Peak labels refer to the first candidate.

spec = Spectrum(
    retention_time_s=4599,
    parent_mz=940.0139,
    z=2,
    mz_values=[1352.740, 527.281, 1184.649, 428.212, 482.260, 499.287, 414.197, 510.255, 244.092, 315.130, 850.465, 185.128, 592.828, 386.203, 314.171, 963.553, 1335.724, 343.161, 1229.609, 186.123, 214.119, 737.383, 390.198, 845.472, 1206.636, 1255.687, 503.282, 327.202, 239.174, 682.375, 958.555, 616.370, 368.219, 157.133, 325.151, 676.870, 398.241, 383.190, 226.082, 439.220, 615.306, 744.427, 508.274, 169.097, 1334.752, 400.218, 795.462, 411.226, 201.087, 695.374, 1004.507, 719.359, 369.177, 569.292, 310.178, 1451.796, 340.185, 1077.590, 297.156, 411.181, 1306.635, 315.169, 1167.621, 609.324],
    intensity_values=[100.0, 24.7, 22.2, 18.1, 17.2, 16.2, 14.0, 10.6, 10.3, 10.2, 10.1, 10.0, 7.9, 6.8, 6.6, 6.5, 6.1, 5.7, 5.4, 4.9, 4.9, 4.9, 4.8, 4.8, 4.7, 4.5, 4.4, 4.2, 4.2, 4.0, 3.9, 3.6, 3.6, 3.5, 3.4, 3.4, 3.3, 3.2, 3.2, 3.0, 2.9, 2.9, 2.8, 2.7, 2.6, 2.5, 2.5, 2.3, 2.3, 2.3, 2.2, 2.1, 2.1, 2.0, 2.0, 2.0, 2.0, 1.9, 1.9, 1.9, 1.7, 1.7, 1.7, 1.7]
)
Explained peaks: a2 157.133; PA internal 169.097; b2 185.128; NV-CO internal 186.123; AE internal 201.087; NV internal 214.119; EN-H2O internal 226.082; EN internal 244.092; b3 314.171; AEN internal 315.130; ENV-H2O internal 325.151; PEL internal 340.185; ENV internal 343.161; y3 390.198; a4 400.218; APEL internal 411.226; AENV internal 414.197; b4 428.212; a5 499.287; y4 503.282; PAPEL internal 508.274; b5-NH3 510.255; b5 527.281; PELTQ internal 569.292; y10++ 592.828; PAPELT internal 609.324; y5 616.370; y12++ 676.870; PELTQI internal 682.375; b7 695.374; y6 744.427; y7 845.472; y8 958.555; y10-NH3 1167.621; y10 1184.649; y11 1255.687; y12-NH3 1335.724; y12 1352.740; y13 1451.796
Possible identities:
1. LAENVPAPELTQIINEK | confident, 99%
Modifications: none | Formula: C83H139N21O28 | Calculated mass: 1878.0098 Da | Intensity explained: 77% | Bonds covered: 12 of 16 | Source protein: Protein disulfide-isomerase A6 homolog (100113567, A0A7M7LJ81) | Neutral mass: 1878.013 Da | Order taken from the database: L1-A2, P8-E9, N15-K17

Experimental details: Source species: Nasonia vitripennis. Protease for the digest: trypsin. MS used: Q Exactive HF.